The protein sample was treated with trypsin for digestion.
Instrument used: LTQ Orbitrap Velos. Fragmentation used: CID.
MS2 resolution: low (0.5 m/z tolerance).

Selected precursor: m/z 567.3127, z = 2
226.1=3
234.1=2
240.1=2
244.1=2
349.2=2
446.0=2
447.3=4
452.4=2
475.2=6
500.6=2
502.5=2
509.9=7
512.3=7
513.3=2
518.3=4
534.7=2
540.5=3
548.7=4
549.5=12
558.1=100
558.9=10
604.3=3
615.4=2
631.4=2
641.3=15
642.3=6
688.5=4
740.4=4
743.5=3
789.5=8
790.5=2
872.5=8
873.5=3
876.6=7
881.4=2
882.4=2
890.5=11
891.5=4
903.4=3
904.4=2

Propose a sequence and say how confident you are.
DKTTGILTER (99%)

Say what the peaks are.
b2-H2O 226.1
b2 244.1
a5 475.2
y9(2+) 509.9
y4 518.3
prec-H2O(2+) 558.1
y6 688.5
y7 789.5
y7 M+1 790.5
y8-H2O 872.5
y8 890.5
y8 M+1 891.5

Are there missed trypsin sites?
n = 1; after K2.